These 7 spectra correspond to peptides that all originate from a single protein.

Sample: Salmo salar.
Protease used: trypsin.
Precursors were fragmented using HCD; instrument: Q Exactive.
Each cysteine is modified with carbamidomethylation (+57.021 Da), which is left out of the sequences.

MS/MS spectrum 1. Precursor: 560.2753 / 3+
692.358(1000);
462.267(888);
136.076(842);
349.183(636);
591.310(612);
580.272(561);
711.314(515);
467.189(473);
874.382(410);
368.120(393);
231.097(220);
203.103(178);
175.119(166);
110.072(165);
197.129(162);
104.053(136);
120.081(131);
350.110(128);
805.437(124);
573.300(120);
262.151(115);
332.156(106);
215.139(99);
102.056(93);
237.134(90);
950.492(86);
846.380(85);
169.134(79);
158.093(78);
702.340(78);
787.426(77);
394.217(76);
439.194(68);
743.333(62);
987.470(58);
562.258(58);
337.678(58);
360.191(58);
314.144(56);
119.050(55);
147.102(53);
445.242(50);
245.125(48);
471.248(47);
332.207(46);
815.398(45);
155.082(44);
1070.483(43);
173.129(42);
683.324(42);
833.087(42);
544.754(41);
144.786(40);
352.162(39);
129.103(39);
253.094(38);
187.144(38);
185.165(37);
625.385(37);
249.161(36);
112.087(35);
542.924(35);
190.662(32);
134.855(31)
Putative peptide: DDHVLMYLTELSSR
Probability: 99%
Marked peaks: 692.358 y(6), 462.267 y(4), 136.076 imm Y, 349.183 y(3), 591.310 y(5), 580.272 b(5), 711.314 b(6), 467.189 b(4), 874.382 b(7), 368.120 b(3), 231.097 TE internal, 203.103 TE-CO internal, 175.119 y(1), 110.072 imm H, 197.129 LT-H2O internal, 104.053 imm M, 350.110 b(3)-H2O, 805.437 y(7), 573.300 y(5)-H2O, 262.151 y(2), 332.156 y(3)-NH3, 215.139 LT internal, 102.056 imm E, 237.134 HV internal, 950.492 y(8)-H2O, 846.380 a(7), 158.093 y(1)-NH3, 787.426 y(7)-H2O, 394.217 y(7)-H2O^2+, 439.194 a(4), 987.470 b(8), 562.258 b(5)-H2O, 337.678 y(6)-H2O^2+, 445.242 y(4)-NH3, 245.125 y(2)-NH3, 544.754 b(9)^2+, 352.162 DHV internal, 253.094 DH internal, 187.144 LT-CO internal, 112.087 imm R-NH3

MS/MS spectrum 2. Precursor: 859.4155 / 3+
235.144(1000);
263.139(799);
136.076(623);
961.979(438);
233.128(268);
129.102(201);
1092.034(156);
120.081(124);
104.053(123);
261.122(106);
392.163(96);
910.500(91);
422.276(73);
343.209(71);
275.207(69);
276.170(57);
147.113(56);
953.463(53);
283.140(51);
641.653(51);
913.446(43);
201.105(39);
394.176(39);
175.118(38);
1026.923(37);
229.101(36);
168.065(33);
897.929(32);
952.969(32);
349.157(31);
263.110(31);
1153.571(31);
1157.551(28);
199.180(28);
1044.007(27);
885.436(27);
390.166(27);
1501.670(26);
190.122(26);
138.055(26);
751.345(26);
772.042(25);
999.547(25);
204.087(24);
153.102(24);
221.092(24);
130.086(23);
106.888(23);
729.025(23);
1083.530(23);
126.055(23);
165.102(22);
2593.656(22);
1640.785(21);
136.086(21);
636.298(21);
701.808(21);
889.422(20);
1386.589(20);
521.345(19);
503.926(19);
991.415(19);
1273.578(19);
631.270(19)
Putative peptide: YVMPYPGQTEEKNEPYEVFKK
Probability: 99%
Marked peaks: 235.144 a(2), 263.139 b(2), 136.076 imm Y, 961.979 y(16)^2+, 233.128 PY-CO internal, 129.102 y(1)-H2O, 1092.034 y(18)^2+, 120.081 imm F, 104.053 imm M, 261.122 PY internal, 392.163 MPY internal, 910.500 y(7), 422.276 y(3), 275.207 y(2), 276.170 FK internal, 147.113 y(1), 953.463 y(16)-NH3^2+, 283.140 PGQ internal, 913.446 y(15)^2+, 201.105 MP-CO internal, 394.176 b(3), 229.101 MP internal, 952.969 y(16)-H2O^2+, 1153.571 y(9), 1157.551 y(19)^2+, 390.166 EPY internal, 751.345 b(6), 772.042 y(19)^3+, 130.086 y(1)-NH3, 1083.530 y(18)-NH3^2+, 636.298 PYEVF internal, 521.345 y(4)

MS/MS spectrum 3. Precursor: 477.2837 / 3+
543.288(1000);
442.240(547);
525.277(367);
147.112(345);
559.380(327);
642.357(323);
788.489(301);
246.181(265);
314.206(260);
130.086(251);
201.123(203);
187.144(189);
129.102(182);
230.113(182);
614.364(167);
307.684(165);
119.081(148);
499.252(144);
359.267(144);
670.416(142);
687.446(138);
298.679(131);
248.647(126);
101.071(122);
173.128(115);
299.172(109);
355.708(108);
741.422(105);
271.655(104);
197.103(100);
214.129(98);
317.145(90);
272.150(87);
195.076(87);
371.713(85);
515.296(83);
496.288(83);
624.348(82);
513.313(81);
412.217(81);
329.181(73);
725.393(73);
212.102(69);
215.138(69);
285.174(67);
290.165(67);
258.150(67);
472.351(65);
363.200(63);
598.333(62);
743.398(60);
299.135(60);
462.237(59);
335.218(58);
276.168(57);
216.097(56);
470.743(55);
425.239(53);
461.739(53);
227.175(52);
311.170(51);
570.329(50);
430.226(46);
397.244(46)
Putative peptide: GRIDTVTQSLLVK
Probability: 99%
Marked peaks: 543.288 b(5), 442.240 b(4), 525.277 b(5)-H2O, 147.112 y(1), 559.380 y(5), 642.357 b(6), 788.489 y(7), 246.181 y(2), 314.206 SLL internal, 130.086 y(1)-NH3, 201.123 TV internal, 129.102 y(1)-H2O, 230.113 TQ internal, 614.364 a(6), 359.267 y(3), 670.416 y(6)-NH3, 687.446 y(6), 101.071 imm Q, 173.128 TV-CO internal, 197.103 b(2)-NH3, 214.129 b(2), 317.145 TQS internal, 272.150 b(5)^2+, 515.296 a(5), 624.348 b(6)-H2O, 329.181 VTQ internal, 725.393 b(7)-H2O, 212.102 TQ-H2O internal, 472.351 y(4), 363.200 b(7)-H2O^2+, 743.398 b(7), 299.135 TQS-H2O internal, 335.218 y(6)-H2O^2+, 216.097 QS internal, 470.743 b(9)-H2O^2+, 227.175 LL internal, 311.170 VTQ-H2O internal, 430.226 TVTQ internal

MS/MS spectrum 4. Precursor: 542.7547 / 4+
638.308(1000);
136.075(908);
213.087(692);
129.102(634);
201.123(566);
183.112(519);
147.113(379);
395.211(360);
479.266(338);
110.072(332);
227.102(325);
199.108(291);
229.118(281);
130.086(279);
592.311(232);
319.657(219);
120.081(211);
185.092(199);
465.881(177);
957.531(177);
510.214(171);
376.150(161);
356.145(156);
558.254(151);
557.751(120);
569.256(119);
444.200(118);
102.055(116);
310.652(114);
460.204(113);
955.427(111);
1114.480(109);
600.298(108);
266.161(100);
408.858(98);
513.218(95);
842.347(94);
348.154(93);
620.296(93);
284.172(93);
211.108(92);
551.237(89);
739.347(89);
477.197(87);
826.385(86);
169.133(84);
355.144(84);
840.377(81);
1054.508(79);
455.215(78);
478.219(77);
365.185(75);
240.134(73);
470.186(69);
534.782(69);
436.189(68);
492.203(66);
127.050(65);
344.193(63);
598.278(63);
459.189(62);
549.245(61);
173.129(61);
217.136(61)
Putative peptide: IDEKNPEEVPDYTPPCHK
Probability: 99%
Marked peaks: 638.308 y(5), 136.075 imm Y, 213.087 PD internal, 129.102 y(1)-H2O, 201.123 a(2), 147.113 y(1), 110.072 imm H, 227.102 PE internal, 199.108 TP internal, 229.118 b(2), 130.086 y(1)-NH3, 319.657 y(5)^2+, 185.092 PD-CO internal, 376.150 PDY internal, 356.145 PEE internal, 558.254 y(9)^2+ iso1, 557.751 y(9)^2+, 444.200 y(3), 102.055 imm E, 955.427 b(8), 1114.480 y(9), 600.298 b(5), 266.161 y(2)-H2O, 284.172 y(2), 211.108 b(2)-H2O, 739.347 y(6), 477.197 PDYT internal, 826.385 b(7), 355.144 PPC internal, 1054.508 b(9), 455.215 PEEV internal, 478.219 b(8)^2+, 470.186 NPEE internal, 492.203 PPCH internal, 598.278 y(10)-H2O^2+, 549.245 y(9)-NH3^2+

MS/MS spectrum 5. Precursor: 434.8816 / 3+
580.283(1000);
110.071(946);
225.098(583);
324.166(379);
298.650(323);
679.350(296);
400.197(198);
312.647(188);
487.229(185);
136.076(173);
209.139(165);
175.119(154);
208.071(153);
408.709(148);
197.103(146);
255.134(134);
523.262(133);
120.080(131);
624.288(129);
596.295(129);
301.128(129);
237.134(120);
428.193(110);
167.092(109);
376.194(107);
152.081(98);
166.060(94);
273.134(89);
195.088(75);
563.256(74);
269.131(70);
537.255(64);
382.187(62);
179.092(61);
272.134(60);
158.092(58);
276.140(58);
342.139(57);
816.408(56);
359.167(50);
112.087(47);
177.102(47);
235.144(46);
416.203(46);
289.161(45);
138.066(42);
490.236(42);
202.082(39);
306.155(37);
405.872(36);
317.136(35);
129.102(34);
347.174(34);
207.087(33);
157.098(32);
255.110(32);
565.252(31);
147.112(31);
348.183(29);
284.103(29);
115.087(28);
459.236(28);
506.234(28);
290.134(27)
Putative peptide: SHVYHVGFSNR
Probability: 99%
Marked peaks: 580.283 y(5), 110.071 imm H, 225.098 b(2), 324.166 b(3), 679.350 y(6), 400.197 y(7)-NH3^2+, 312.647 b(5)^2+, 487.229 b(4), 136.076 imm Y, 209.139 HV-CO internal, 175.119 y(1), 408.709 y(7)^2+, 197.103 a(2), 523.262 y(4), 120.080 imm F, 624.288 b(5), 596.295 a(5), 301.128 YH internal, 237.134 HV internal, 376.194 y(3), 273.134 YH-CO internal, 563.256 y(5)-NH3, 537.255 HVYH internal, 272.134 y(2)-NH3, 158.092 y(1)-NH3, 816.408 y(7), 359.167 y(3)-NH3, 112.087 imm R-NH3, 289.161 y(2), 490.236 y(8)^2+, 202.082 SN internal, 306.155 b(3)-H2O, 405.872 y(10)^3+, 129.102 VG-CO internal, 207.087 b(2)-H2O, 157.098 VG internal, 459.236 a(4), 506.234 y(4)-NH3

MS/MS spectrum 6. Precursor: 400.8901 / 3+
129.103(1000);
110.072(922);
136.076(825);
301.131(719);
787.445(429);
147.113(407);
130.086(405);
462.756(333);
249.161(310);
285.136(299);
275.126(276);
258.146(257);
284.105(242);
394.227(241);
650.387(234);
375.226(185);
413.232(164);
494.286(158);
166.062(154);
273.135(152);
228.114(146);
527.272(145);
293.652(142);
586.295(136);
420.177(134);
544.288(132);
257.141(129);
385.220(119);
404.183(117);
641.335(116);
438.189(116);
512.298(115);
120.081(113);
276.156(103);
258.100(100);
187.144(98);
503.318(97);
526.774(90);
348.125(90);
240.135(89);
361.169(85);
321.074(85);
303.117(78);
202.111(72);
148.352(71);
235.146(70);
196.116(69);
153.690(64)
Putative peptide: IYHHFKVEK
Probability: 99%
Marked peaks: 129.103 y(1)-H2O, 110.072 imm H, 136.076 imm Y, 301.131 YH internal, 787.445 y(6), 147.113 y(1), 130.086 y(1)-NH3, 462.756 y(7)^2+, 249.161 a(2), 285.136 HF internal, 275.126 HH internal, 258.146 y(2)-H2O, 394.227 y(6)^2+, 650.387 y(5), 375.226 y(3), 413.232 HFK internal, 273.135 YH-CO internal, 544.288 y(8)^2+, 257.141 HF-CO internal, 385.220 y(6)-H2O^2+, 438.189 YHH internal, 512.298 HFKV internal, 120.081 imm F, 276.156 y(2), 503.318 y(4)

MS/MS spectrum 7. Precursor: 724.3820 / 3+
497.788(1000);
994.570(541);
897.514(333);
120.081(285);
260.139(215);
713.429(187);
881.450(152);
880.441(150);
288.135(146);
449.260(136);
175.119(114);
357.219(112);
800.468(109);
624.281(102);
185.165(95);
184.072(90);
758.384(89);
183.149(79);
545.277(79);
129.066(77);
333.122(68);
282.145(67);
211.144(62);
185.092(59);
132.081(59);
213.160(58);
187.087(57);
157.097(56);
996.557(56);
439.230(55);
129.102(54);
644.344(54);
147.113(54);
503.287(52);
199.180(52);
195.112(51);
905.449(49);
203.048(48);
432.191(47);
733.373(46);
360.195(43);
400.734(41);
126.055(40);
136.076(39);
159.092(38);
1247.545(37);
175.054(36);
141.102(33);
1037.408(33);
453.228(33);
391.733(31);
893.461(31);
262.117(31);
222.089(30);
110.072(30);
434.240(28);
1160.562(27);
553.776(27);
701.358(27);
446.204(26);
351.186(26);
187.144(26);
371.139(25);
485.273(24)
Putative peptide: LVM[Oxidation]GQVGGFGGSAPPSPIQTVR
Probability: 99%
Marked peaks: 497.788 y(9)^2+, 994.570 y(9), 897.514 y(8), 120.081 imm F, 713.429 y(6), 449.260 y(8)^2+, 175.119 y(1), 357.219 y(6)^2+, 800.468 y(7), 185.165 a(2), 758.384 b(8), 183.149 PI-CO internal, 545.277 b(5), 333.122 M[Oxidation]GQ internal, 282.145 PPS internal, 211.144 PI internal, 185.092 PS internal, 213.160 b(2), 157.097 VG internal, 129.102 VG-CO internal, 644.344 b(6), 503.287 y(4), 195.112 PP internal, 905.449 b(9), 432.191 VM[Oxidation]GQ internal, 360.195 b(3), 400.734 y(7)^2+, 391.733 y(7)-H2O^2+, 262.117 GGF internal, 701.358 b(7)

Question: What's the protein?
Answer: Alpha-2-macroglobulin (LOC106580921, A0A1S3NRT6).

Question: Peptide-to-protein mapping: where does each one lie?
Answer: IYHHFKVEK (212-220), IDEKNPEEVPDYTPPCHK (279-296), YVMPYPGQTEEKNEPYEVFKK (664-684), SHVYHVGFSNR (711-721), LVMGQVGGFGGSAPPSPIQTVR (727-748), GRIDTVTQSLLVK (909-921), DDHVLMYLTELSSR (1404-1417).

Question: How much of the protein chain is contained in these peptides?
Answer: 108 of its 1461 residues (7%).